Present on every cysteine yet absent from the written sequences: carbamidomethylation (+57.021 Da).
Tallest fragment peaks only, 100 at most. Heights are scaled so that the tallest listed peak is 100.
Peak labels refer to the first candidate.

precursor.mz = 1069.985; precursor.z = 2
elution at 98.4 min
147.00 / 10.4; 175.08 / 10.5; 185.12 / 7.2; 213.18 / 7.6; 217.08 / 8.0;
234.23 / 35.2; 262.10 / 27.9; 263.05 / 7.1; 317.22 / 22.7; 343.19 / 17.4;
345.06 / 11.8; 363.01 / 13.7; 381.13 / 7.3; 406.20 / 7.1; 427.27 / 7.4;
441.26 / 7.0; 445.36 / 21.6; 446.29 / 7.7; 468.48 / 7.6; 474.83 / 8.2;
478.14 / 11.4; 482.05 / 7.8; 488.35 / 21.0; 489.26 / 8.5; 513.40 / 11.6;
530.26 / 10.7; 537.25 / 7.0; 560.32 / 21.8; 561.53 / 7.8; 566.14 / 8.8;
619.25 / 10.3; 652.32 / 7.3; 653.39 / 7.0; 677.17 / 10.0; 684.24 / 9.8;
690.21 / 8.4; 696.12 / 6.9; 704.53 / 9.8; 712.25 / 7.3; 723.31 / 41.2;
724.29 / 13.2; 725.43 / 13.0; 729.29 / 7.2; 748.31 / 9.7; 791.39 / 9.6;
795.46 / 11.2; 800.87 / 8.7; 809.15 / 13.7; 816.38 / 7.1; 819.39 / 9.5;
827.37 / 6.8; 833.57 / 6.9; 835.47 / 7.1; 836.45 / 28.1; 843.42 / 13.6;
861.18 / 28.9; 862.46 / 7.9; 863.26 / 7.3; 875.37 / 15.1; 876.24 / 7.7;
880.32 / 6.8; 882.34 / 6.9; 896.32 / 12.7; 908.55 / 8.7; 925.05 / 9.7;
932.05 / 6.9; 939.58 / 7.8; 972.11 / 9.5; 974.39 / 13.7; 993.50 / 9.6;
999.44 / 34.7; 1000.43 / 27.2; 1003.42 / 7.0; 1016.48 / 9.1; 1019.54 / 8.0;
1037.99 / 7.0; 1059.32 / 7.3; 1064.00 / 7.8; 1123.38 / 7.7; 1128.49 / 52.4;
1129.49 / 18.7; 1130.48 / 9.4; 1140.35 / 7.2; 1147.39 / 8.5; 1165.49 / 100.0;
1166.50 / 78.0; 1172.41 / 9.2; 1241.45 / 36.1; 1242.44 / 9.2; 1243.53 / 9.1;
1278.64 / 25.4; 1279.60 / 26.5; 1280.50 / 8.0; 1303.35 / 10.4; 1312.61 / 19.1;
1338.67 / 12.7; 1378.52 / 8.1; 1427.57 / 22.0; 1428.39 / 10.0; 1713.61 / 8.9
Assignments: y1 +K at 147.00, y3 +AV at 317.22, y4 +Q at 445.36, y5 +D at 560.32, y6 +Y at 723.31, y7 +L at 836.45, y8 +Y at 999.44, y9 +E at 1128.49, y10 +L at 1241.45, y11 +A at 1312.61, y12 +D at 1427.57, y16++ at 939.58, b2 +NF at 262.10, b3 +T at 363.01, b4 +D at 478.14, b6 +SM[Oxidation] at 712.25, b7 +D at 827.37, b10 +ALE at 1140.35, b11 +Y at 1303.35, y4-H2O at 427.27, y7-NH3 at 819.39, b3-H2O at 345.06, b7-H2O at 809.15, b8-H2O at 880.32, b10-NH3 at 1123.38, a2 at 234.23, a5 at 537.25, a6 at 684.24, y4 isotope at 446.29, y6 isotope at 724.29, y8 isotope at 1000.43, y9 isotope at 1129.49, y10 isotope at 1242.44, y12 isotope at 1428.39
Top candidate: NFTDSM[Oxidation]DALEYLYDQAVK, 0.99
Mods: oxidation on M6; Molecular formula: C94H139N21O34S; Calculated monoisotopic mass: 2137.9514 Da; Intensity explained: 42%; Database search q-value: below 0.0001; From protein: UspA domain-containing protein (HMPREF0389_00492, D6GSD4); Location: 44-61; Order not fixed by the main ion series: N1-F2, S5-M6, A16-V17

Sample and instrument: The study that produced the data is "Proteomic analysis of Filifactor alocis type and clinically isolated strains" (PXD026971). The sample was taken from Filifactor alocis. The study compares the whole proteomes of a Filifactor alocis reference strain and nine clinical oral isolates by label-free quantification, in triplicate cultures per strain. Strains carrying the RTX toxin gene ftxA are compared with strains lacking it. Recorded for this sample: material: cells; medium: fastidious anaerobe agar; time: 3 days; extract: tryptic digest (PreOmics iST). The proteins had been digested by trypsin. Instrument: Orbitrap Fusion (fragmentation by HCD). Low-resolution MS/MS; allow 0.5 m/z on fragment masses.